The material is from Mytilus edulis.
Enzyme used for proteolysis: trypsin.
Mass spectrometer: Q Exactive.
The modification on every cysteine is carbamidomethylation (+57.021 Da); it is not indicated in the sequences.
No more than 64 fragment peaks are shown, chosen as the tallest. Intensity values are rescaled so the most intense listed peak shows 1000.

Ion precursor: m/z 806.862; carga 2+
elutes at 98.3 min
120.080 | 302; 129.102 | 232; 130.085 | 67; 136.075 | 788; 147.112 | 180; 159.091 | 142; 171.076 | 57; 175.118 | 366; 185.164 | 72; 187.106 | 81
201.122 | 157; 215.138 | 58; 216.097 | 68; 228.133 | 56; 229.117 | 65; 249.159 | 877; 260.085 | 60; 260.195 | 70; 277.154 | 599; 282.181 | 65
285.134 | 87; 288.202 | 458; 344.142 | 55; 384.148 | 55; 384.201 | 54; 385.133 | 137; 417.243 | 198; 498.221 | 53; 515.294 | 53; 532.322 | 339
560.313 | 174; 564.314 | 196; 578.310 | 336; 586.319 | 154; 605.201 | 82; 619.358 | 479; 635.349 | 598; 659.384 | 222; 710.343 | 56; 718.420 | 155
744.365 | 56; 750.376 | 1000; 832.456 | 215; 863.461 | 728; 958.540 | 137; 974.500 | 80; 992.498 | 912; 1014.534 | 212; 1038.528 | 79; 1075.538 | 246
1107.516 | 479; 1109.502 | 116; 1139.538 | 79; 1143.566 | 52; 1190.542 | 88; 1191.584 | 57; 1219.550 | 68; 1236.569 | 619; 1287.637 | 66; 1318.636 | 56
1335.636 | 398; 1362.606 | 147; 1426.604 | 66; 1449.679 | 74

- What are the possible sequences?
  VSGDDM[+15.9949]EIDAFELR [0.99]

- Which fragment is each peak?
  750.376 y6, 992.498 y8, 863.461 y7, 635.349 y5, 288.202 y2, 175.118 y1, 120.080 imm. F, 1075.538 y9-CH4SO, 417.243 y3, 564.314 y4, 1362.606 y12-CH4SO, 187.106 b2, 974.500 y8-H2O, 1139.538 y9, 1426.604 y12, 260.085 internal SGD

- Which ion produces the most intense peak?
  m/z 750.376, ion y6, the last 6 residues (DAFELR), charge 1+.

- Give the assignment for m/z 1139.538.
  m/z 1139.538: y9, the last 9 residues (MEIDAFELR), charge 1+.

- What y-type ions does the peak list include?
  y1, y2, y3, y4, y5, y6, y7, y8, y9 and y12.

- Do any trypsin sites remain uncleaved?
  There are none.